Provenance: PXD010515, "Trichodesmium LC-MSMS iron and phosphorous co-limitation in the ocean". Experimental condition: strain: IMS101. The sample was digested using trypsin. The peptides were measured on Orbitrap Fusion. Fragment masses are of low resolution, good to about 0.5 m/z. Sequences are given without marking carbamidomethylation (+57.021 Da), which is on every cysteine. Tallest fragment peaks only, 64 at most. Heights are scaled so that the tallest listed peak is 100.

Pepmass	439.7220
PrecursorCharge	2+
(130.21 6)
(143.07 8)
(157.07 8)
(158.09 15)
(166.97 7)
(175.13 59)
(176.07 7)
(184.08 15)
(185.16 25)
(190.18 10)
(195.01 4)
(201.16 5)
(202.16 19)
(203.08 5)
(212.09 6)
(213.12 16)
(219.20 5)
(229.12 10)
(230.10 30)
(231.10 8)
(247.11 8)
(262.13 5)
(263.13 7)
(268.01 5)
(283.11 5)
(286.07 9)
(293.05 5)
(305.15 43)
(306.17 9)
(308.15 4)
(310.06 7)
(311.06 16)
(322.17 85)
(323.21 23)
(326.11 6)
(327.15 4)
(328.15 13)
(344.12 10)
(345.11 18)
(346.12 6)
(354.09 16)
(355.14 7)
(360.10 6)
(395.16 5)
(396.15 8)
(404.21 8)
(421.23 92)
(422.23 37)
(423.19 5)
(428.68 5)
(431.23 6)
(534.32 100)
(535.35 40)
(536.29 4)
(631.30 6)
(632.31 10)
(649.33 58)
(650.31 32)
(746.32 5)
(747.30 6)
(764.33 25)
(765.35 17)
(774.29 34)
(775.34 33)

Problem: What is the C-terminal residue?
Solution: R, arginine.

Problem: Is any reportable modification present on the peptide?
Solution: Modifications to report: none.

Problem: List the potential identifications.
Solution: NDDLVFR (99%)

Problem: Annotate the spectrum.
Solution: y1 = 175.13; y2 = 322.17; y3 = 421.23; y4 = 534.32; y5 = 649.33; y6 = 764.33; b2 = 230.10; b3 = 345.11; y1-H2O = 157.07; y1-NH3 = 158.09; y2-NH3 = 305.15; y3-NH3 = 404.21; y5-H2O = 631.30; y5-NH3 = 632.31; y6-H2O = 746.32; y6-NH3 = 747.30; b2-H2O = 212.09; b2-NH3 = 213.12; b3-NH3 = 328.15; a2 = 202.16; y3 isotope = 422.23; y4 isotope = 535.35; y5 isotope = 650.31